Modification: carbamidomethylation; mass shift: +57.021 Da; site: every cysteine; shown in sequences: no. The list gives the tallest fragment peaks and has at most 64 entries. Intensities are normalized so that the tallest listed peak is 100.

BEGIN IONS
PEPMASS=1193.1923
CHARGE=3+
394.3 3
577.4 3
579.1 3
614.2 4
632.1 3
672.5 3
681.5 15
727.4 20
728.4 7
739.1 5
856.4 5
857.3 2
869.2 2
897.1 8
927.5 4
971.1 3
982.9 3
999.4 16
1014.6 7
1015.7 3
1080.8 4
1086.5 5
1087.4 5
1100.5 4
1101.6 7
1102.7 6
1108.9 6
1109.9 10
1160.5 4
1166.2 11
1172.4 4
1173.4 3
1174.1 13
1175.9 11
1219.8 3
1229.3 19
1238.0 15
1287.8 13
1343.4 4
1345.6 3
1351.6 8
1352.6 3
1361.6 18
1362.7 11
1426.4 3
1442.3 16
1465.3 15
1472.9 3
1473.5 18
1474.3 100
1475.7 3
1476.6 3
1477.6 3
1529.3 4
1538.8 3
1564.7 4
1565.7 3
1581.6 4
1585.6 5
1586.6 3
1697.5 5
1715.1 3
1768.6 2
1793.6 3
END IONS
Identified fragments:
* 394.3 = y4
* 614.2 = b7-H2O
* 632.1 = b7
* 681.5 = y13^2+ or b13^2+
* 727.4 = y7
* 728.4 = y7 13C
* 856.4 = y8
* 857.3 = y8 13C
* 897.1 = y18^2+
* 927.5 = y9
* 999.4 = y20^2+
* 1014.6 = y10
* 1015.7 = y10 13C
* 1080.8 = y21^2+
* 1086.5 = b11-H2O
* 1087.4 = b11-NH3
* 1101.6 = y11
* 1238.0 = y24^2+
* 1351.6 = y26^2+
* 1473.5 = y28^2+
* 1564.7 = b15-NH3
* 1565.7 = b15-NH3 13C
* 1581.6 = b15
Rank 1: QGSGSSQPM[+15.9949]EVQEGYGFGSGDDPYSSAEPHVSGVK[+4.0251] (prob. 0.90)
Modified residues: oxidation on M9 and a SILAC label on K35 | Formula: C150H217[2H]4N41O59S | Monoisotopic mass: 3576.5525 Da | Mass error: +0.7 ppm | Matched intensity: 33% | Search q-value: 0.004 | Protein match: Transcription intermediary factor 1-beta (TRIM28, Q13263) | Location: 435-469 | Species: Homo sapiens | Residues whose order the peaks leave open: Q1-Q7, P8-M9, E10-V11, Q12-G14, G16-F17, G18-Y24, P29-V31, S32-K35

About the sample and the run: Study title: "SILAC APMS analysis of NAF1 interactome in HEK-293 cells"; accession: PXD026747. The sample comes from Homo sapiens. The sample: strain: Flp-In T-REx 293; material: cells; time: 3 h induction. Digestion enzyme: trypsin. Recorded on LTQ Orbitrap Elite. Fragment masses are of low resolution, good to about 0.5 m/z.